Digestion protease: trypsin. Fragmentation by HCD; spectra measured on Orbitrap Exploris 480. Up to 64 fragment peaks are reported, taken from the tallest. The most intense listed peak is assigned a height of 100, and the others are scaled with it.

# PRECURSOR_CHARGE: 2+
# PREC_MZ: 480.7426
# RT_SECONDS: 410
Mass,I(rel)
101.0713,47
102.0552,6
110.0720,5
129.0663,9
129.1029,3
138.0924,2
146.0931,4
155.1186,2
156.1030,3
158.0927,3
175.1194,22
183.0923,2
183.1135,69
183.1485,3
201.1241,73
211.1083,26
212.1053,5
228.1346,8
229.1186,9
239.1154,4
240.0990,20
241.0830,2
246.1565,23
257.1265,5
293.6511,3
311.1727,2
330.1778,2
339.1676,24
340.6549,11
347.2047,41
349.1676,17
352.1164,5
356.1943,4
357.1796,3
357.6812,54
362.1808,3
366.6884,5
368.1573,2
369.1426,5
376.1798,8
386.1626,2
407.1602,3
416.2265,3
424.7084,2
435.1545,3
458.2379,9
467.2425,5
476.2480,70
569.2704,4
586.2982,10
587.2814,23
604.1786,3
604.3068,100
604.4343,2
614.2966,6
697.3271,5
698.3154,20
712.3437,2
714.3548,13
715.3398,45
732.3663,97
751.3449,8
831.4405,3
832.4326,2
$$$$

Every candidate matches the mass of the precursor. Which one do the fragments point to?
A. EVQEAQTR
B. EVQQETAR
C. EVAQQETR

EVQQETAR, candidate B. The number of matched b and y ions is 8 for A, 11 for B and 6 for C.

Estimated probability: 0.99
What each peak is:
| m/z | ion |
|---|---|
| 175.1194 | y1 |
| 246.1565 | y2 |
| 347.2047 | y3 |
| 476.2480 | y4 |
| 604.3068 | y5 |
| 732.3663 | y6 |
| 366.6884 | y6++ |
| 831.4405 | y7 |
| 416.2265 | y7++ |
| 229.1186 | b2 |
| 357.1796 | b3 |
| 158.0927 | y1-NH3 |
| 330.1778 | y3-NH3 |
| 458.2379 | y4-H2O |
| 586.2982 | y5-H2O |
| 587.2814 | y5-NH3 |
| 293.6511 | y5-H2O++ |
| 714.3548 | y6-H2O |
| 357.6812 | y6-H2O++ |
| 211.1083 | b2-H2O |
| 339.1676 | b3-H2O |
| 697.3271 | b6-H2O |
| 102.0552 | a1 |
| 201.1241 | a2 |
| 228.1346 | int VQ |
| 257.1265 | int QQ |
| 356.1943 | int VQQ |
| 101.0713 | immonium Q |